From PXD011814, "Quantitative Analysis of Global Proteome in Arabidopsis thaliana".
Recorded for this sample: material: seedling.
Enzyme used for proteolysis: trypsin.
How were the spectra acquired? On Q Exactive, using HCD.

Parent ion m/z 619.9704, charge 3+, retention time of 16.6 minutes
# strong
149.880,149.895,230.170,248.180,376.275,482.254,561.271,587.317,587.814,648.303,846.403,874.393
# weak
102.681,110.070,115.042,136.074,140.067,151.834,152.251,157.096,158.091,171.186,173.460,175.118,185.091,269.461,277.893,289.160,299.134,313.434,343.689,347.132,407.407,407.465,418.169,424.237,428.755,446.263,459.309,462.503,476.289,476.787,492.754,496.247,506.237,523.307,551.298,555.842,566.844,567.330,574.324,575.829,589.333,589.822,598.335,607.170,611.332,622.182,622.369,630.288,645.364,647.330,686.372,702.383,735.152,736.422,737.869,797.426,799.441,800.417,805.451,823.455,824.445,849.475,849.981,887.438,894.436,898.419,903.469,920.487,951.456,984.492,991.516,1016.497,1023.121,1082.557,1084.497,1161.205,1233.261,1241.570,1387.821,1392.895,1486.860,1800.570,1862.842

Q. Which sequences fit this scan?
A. [+229.1629]-TDDSPEPSNYM[+15.9949]K[+229.1629]
Chance of being right: 99%

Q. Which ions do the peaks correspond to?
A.
- b6, 874.393
- b4, 648.303
- y1, 376.275
- cleaved tag, 230.170
- b3, 561.271
- a6, 846.403
- y2-CH4SO, 459.309
- y2, 523.307
- b4-H2O, 630.288
- immonium Y, 136.074
- y3-CH4SO, 622.369
- y3, 686.372
- y3(2+), 343.689
- int(PSN), 299.134
- y6(2+), 492.754
- y5, 887.438
- y4, 800.417
- y6, 984.492

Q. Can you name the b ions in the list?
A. b3, b4 and b6.

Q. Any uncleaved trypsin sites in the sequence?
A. Zero missed sites.